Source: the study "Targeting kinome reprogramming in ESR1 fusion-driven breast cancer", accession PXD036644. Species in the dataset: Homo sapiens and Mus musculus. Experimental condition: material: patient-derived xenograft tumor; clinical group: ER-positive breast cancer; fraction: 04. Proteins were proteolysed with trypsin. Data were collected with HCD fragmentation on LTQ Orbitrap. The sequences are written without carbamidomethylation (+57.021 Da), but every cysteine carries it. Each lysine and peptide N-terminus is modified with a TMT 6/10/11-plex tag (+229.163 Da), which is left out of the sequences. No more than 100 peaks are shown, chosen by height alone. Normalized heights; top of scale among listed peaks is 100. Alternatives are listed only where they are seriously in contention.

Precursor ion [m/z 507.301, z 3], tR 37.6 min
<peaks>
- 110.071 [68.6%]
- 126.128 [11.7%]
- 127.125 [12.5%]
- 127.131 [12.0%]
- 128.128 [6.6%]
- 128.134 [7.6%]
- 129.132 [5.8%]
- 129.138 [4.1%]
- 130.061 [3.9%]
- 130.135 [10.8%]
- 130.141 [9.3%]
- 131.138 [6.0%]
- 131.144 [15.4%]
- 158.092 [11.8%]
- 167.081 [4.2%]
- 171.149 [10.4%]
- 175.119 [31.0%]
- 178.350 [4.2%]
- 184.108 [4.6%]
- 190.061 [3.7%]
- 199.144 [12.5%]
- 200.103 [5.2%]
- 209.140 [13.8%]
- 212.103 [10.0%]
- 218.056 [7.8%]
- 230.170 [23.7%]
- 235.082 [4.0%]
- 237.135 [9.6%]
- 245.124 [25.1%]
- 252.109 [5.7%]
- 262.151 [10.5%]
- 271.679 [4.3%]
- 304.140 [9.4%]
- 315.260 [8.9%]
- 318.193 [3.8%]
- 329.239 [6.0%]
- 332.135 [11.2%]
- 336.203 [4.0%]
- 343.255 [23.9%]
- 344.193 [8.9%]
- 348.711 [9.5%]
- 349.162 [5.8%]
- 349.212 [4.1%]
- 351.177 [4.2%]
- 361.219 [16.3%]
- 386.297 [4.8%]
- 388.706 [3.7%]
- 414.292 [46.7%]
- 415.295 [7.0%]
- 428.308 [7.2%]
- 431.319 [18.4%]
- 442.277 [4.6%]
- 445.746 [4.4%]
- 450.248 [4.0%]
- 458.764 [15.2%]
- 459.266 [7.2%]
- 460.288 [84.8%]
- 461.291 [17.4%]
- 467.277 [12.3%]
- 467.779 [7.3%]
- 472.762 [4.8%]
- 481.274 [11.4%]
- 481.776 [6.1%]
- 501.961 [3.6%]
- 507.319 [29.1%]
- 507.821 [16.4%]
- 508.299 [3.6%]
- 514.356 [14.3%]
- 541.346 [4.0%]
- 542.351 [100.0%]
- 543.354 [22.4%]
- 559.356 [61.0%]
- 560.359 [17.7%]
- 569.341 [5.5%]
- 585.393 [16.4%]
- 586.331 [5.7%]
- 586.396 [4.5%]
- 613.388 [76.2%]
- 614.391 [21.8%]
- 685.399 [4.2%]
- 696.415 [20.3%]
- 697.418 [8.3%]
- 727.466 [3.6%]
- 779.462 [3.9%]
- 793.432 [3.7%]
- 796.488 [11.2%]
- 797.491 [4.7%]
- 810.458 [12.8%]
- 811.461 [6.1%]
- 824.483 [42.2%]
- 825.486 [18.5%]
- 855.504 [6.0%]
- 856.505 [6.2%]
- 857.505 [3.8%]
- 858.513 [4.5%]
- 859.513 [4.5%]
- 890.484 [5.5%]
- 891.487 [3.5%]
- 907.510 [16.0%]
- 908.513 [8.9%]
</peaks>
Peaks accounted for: 175.119 [y1], 262.151 [y2], 361.219 [y3], 460.288 [y4], 559.356 [y5], 696.415 [y6], 348.711 [y6^2], 810.458 [y7], 907.510 [y8], 343.255 [b1], 414.292 [b2], 542.351 [b3], 613.388 [b4], 824.483 [b6], 481.274 [b7^2], 158.092 [y1-17], 245.124 [y2-17], 344.193 [y3-17], 442.277 [y4-18], 541.346 [y5-18], 793.432 [y7-17], 890.484 [y8-17], 445.746 [y8-17^2], 472.762 [b7-17^2], 315.260 [a1], 386.297 [a2], 514.356 [a3], 585.393 [a4], 796.488 [a6], 171.149 [internal-VV-28], 184.108 [internal-PN-28], 199.144 [internal-VV], 200.103 [internal-AQ], 209.140 [internal-HV-28], 212.103 [internal-PN], 237.135 [internal-HV], 252.109 [internal-NH], 336.203 [internal-HVV], 349.162 [internal-PNH], 351.177 [internal-NHV], 450.248 [internal-NHVV], 110.071 [imm(H)], 230.170 [cleaved tag], 126.128 [reporter], 127.125 [reporter], 127.131 [reporter], 128.128 [reporter], 128.134 [reporter], 129.132 [reporter], 129.138 [reporter], 130.135 [reporter], 130.141 [reporter], 131.138 [reporter], 131.144 [reporter], 349.212 [y6^2 13C], 415.295 [b2 13C], 461.291 [y4 13C], 481.776 [b7^2 13C], 543.354 [b3 13C], 560.359 [y5 13C], 586.396 [a4 13C], 614.391 [b4 13C], 697.418 [y6 13C], 797.491 [a6 13C], 811.461 [y7 13C], 825.486 [b6 13C], 891.487 [y8-17 13C], 908.513 [y8 13C]
Potential peptides: {"LAQAPNHVVVSR": "99%"}
Calculated mass: 1518.8834 Da
Intensity explained: 83%
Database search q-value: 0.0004
Precursor neutral mass: 1518.881 Da